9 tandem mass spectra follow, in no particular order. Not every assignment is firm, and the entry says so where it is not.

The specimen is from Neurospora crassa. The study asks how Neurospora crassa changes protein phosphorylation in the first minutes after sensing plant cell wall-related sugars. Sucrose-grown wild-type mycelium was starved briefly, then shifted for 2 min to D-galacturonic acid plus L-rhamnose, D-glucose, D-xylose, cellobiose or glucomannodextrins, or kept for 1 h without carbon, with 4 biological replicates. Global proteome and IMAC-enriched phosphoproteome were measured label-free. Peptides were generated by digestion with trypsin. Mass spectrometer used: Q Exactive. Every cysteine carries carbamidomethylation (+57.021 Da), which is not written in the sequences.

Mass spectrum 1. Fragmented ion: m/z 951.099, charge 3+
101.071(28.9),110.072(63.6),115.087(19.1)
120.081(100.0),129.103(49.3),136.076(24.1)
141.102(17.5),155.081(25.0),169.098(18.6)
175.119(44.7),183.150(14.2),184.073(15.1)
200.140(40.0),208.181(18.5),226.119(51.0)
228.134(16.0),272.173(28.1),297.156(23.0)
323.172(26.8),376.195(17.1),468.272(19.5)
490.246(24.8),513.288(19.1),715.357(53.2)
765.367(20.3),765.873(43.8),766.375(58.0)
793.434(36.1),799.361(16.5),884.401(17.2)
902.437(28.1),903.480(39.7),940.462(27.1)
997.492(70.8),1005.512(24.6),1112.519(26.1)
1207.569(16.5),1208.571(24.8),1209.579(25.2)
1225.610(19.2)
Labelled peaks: {"175.119": "y1", "490.246": "y4", "715.357": "y6", "940.462": "y9", "997.492": "y10", "1112.519": "y11", "1225.610": "y12", "228.134": "b2", "1208.571": "y12-NH3", "297.156": "b3-H3PO4", "200.140": "a2", "226.119": "internal PGA", "323.172": "internal PQP", "101.071": "immonium Q", "110.072": "immonium H", "1209.579": "y12-NH3 iso1"}
Ranking:
1. NIS(+79.97)DTQLAHAASAHELDGPGAPQPSMR, low
2. NISDTQLAHAAS(+79.97)AHELDGPGAPQPSMR, very low
3. NISDT(+79.97)QLAHAASAHELDGPGAPQPSMR, very low
Protein: PH domain-containing protein (NCU02750, Q7SGA0); Residues: 592-618

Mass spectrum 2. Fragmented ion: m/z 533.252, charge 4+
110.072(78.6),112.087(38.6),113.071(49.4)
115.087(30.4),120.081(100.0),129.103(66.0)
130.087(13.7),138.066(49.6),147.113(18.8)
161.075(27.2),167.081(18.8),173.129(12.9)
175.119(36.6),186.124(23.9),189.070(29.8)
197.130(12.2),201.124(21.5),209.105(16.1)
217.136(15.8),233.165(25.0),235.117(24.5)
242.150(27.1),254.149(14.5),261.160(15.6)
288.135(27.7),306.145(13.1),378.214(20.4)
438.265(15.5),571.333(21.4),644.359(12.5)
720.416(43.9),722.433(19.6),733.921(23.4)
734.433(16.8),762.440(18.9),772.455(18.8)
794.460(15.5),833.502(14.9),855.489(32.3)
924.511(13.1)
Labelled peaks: {"175.119": "y1", "261.160": "b2", "233.165": "a2", "110.072": "immonium H", "112.087": "immonium R-NH3", "120.081": "immonium F"}
Ranking:
1. LFFIS(+79.97)PPPSPPHDWEQR, very low
2. LFFISPPPS(+79.97)PPHDWEQR, very low

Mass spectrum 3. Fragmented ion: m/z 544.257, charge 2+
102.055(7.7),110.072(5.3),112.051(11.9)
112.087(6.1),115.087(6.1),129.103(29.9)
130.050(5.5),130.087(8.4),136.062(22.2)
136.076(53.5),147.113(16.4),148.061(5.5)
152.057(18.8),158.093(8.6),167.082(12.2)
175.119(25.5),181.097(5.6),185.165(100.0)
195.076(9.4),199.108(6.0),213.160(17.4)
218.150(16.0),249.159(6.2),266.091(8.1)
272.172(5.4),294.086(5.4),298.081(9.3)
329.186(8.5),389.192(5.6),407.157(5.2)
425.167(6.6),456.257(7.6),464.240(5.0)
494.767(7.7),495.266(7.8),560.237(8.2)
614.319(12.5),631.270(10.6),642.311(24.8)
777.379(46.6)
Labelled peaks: {"147.113": "y1", "218.150": "y2", "213.160": "b2", "129.103": "y1-H2O", "130.087": "y1-NH3", "329.186": "y3-H2O", "614.319": "y6-H3PO4", "777.379": "y7-H3PO4", "389.192": "y7-H3PO4^2+", "185.165": "a2", "495.266": "p-H3PO4^2+", "181.097": "internal PT-H2O", "199.108": "internal PT", "102.055": "immonium E", "136.076": "immonium Y"}
Ranking:
1. VIYS(+79.97)PTEAK, high
Modifications: phosphorylation on S4; Elemental formula: C46H75N10O18P; Protein: Succinate--CoA ligase [ADP-forming] subunit beta, mitochondrial (tca-9, Q9P567); Residues: 105-113; Stretches of unproven order: V1-I2, Y3-E7

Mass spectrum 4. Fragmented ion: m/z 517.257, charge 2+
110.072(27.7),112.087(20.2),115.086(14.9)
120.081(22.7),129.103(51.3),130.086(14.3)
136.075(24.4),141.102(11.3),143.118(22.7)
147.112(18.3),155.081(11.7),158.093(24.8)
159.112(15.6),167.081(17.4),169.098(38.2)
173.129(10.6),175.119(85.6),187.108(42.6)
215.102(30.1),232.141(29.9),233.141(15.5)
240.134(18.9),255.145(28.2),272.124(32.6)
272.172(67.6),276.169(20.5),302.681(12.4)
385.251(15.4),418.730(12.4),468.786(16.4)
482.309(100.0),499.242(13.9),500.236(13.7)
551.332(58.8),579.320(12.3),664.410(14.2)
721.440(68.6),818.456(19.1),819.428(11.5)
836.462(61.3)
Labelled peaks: {"175.119": "y1", "272.172": "y2", "482.309": "y4", "215.102": "b2", "272.124": "b3", "158.093": "y1-NH3", "255.145": "y2-NH3", "551.332": "y5-H3PO4", "276.169": "y5-H3PO4^2+", "664.410": "y6-H3PO4", "721.440": "y7-H3PO4", "836.462": "y8-H3PO4", "187.108": "a2", "112.087": "immonium R-NH3"}
Ranking:
1. VDGLS(+79.97)PLPR, very high
Modifications: phosphorylation on S5; Elemental formula: C42H73N12O16P; Protein: Glc8 protein (NCU08859, V5ILS5); Residues: 173-181; Stretches of unproven order: V1-D2, L4-S5, P6-L7

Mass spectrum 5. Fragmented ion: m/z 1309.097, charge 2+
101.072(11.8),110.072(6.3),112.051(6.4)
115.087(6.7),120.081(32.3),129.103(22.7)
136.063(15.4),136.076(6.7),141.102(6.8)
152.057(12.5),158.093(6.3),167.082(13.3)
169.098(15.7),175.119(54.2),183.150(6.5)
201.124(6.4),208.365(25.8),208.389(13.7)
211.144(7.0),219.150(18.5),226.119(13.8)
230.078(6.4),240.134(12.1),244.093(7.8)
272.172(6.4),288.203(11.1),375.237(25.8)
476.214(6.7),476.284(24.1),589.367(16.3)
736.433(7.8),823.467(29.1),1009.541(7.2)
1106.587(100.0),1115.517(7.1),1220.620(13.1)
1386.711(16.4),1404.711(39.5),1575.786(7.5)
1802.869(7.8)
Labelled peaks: {"175.119": "y1", "288.203": "y2", "375.237": "y3", "476.284": "y4", "589.367": "y5", "736.433": "y6", "823.467": "y7", "1009.541": "y9", "1106.587": "y10", "1220.620": "y11", "1404.711": "y13", "1575.786": "y15", "476.214": "b5", "158.093": "y1-NH3", "1386.711": "y13-H2O", "1802.869": "y18-H3PO4", "1115.517": "b12-H3PO4", "219.150": "a2", "201.124": "internal SI", "230.078": "internal GGD", "244.093": "internal DQ", "101.072": "immonium Q", "120.081": "immonium F"}
Ranking:
1. FVGGDQLGS(+79.97)TGNPSNPGESFLTSIR, moderate
2. FVGGDQLGST(+79.97)GNPSNPGESFLTSIR, very low
Protein: TORC1 subunit TCO89 (NCU04795, Q7S6P0); Residues: 396-420

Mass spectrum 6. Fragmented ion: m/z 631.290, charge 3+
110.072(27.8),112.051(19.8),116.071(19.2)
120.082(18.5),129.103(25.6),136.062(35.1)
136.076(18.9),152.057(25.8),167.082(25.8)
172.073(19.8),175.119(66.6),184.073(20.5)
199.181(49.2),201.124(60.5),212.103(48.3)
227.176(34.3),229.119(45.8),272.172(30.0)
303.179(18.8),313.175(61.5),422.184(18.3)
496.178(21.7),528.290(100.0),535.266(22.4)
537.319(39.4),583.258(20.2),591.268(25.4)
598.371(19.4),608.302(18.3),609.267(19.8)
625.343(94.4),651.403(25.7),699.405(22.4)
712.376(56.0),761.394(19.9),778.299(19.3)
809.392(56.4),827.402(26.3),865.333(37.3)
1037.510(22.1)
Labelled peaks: {"175.119": "y1", "303.179": "y2", "528.290": "y4", "625.343": "y5", "313.175": "y5^2+", "712.376": "y6", "827.402": "y7", "172.073": "b2", "809.392": "y7-H2O", "1037.510": "y9-H2O"}
Ranking:
1. GNGGSGT(+79.97)LIDIDSPPQQR, low
2. GNGGS(+79.97)GTLIDIDSPPQQR, very low
3. GNGGSGTLIDIDS(+79.97)PPQQR, very low
Protein: Pal1-domain-containing protein (NCU00687, Q7SHW7); Residues: 149-166

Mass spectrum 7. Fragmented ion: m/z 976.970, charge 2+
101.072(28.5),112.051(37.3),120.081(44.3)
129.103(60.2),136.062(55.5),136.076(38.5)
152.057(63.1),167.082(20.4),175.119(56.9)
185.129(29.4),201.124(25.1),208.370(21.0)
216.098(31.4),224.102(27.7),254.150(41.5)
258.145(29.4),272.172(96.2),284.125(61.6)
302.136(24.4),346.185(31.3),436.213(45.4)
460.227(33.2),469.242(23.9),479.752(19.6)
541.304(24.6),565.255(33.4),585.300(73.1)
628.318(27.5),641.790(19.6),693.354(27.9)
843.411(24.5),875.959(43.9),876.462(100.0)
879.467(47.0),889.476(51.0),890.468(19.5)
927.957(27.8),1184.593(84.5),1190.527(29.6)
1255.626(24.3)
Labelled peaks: {"175.119": "y1", "436.213": "y4", "565.255": "y5", "693.354": "y6", "889.476": "y8", "641.790": "y11^2+", "185.129": "b2", "479.752": "y9-H3PO4^2+", "1184.593": "y11-H3PO4", "1255.626": "y12-H3PO4", "628.318": "y12-H3PO4^2+", "254.150": "b3-H2O", "879.467": "b9-H2O", "101.072": "immonium Q"}
Ranking:
1. LASLSQAPES(+79.97)PVKESSSR, very high
Modifications: phosphorylation on S10; Elemental formula: C78H134N23O33P; Protein: Erythromycin esterase (NCU00222, U9W362); Residues: 8-25; Stretches of unproven order: L1-A2, S3-A7, P8-S10, P11-V12

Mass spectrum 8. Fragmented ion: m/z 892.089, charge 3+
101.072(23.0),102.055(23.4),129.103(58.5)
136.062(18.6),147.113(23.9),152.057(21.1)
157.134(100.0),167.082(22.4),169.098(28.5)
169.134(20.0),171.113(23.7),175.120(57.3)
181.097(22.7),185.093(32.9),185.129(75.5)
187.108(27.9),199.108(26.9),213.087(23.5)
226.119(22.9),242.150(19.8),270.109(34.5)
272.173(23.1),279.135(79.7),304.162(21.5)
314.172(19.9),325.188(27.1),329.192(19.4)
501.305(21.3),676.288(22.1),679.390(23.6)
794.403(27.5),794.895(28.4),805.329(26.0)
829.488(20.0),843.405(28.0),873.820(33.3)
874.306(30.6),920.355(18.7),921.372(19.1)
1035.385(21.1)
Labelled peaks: {"147.113": "y1", "501.305": "y4", "185.129": "b2", "314.172": "b3", "129.103": "y1-H2O", "242.150": "y4-H2O^2+", "157.134": "a2", "325.188": "internal QPV", "101.072": "immonium Q", "102.055": "immonium E"}
Ranking:
1. ALETPTVVDQQPVADGDQGAT(+79.97)PEKK, low

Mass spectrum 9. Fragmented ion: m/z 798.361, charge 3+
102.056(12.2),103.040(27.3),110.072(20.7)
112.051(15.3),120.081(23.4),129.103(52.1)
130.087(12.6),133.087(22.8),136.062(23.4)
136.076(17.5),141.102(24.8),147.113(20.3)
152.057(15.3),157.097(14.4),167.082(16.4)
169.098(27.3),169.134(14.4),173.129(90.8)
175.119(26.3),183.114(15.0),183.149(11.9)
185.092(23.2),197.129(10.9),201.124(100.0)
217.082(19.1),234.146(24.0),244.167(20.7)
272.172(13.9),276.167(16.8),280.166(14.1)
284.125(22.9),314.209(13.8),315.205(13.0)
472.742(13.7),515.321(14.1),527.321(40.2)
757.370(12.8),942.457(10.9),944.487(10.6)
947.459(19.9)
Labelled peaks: {"147.113": "y1", "244.167": "y2", "315.205": "y3", "944.487": "y8", "129.103": "y1-H2O", "130.087": "y1-NH3", "217.082": "a2", "102.056": "immonium E"}
Ranking:
1. DEPSLEEAQTT(+79.97)PAKKEEDAPK, low
2. DEPSLEEAQT(+79.97)TPAKKEEDAPK, very low
3. DEPS(+79.97)LEEAQTTPAKKEEDAPK, very low